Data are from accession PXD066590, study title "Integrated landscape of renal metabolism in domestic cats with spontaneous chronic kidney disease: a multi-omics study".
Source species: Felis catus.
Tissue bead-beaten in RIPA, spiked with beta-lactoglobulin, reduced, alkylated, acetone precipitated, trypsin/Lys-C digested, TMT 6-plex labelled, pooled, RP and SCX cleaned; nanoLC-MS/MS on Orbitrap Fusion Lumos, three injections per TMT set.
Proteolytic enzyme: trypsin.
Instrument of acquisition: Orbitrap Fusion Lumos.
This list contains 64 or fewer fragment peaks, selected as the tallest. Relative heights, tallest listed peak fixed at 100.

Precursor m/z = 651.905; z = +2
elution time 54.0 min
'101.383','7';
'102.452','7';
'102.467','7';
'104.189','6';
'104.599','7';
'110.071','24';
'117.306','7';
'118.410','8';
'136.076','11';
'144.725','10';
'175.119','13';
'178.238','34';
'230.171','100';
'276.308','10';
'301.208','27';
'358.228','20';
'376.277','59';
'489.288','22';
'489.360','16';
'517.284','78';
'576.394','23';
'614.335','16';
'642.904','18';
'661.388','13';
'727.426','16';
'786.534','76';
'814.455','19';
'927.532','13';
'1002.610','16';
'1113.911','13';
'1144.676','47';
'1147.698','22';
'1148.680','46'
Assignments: 376.277 [y1]; 489.360 [y2]; 576.394 [y3]; 786.534 [y5]; 1002.610 [y7]; 301.208 [b1]; 517.284 [b3]; 614.335 [b4]; 727.426 [b5]; 814.455 [b6]; 927.532 [b7]; 489.288 [a3]; 642.904 [precursor-H2O²⁺]; 230.171 [whole tag]
What it could be:
* (+229.16)-ASEPISLK(+229.16) (confidence 99%)
Modifications: a TMT 6/10/11-plex tag on the N-terminus and a TMT 6/10/11-plex tag on K8; Formula: C53[13C]8H105N11[15N]2O17; Calculated mass: 1301.7960 Da; Explained intensity: 61%; Bond coverage: 6 of 7; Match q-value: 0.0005; Source protein: LIM domain 7 (LMO7, A0ABI7W0H4); Protein positions: 1129-1136; Organism: Felis catus; Measured neutral mass: 1301.795 Da